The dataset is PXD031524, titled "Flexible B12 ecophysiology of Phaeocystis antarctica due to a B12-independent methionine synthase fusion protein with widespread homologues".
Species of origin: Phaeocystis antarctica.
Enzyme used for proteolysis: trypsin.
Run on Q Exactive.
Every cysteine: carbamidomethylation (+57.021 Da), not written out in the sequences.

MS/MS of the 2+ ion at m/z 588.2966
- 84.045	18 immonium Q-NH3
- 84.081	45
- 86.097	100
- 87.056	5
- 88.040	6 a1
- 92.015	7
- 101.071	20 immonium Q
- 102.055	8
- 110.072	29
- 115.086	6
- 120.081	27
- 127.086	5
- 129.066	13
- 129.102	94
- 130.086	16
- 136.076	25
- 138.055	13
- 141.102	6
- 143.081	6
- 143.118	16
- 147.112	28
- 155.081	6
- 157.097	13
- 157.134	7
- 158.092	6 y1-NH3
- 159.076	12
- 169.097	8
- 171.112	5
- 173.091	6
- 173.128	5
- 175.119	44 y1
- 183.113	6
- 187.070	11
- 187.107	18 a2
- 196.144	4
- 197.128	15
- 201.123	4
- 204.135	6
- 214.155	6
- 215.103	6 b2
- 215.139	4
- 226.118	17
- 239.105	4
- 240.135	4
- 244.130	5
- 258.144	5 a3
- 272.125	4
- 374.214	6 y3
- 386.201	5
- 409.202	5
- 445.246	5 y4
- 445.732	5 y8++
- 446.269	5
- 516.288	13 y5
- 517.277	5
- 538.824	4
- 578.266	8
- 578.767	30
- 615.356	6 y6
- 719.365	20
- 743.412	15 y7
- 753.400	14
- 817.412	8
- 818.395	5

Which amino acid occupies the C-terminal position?
Arginine, written R.

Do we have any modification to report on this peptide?
Yes, this peptide carries oxidation on M4.

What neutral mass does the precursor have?
1174.579 Da, where the mass equals 2 times (m/z − 1.00728).

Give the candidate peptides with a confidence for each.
{"DVAM(ox)QVAAQAR": "almost certain, 99%"}

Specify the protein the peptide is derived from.
Uncharacterized protein (PANT1444_LOCUS14306, A0A7S0HUG2), residues 91 to 101.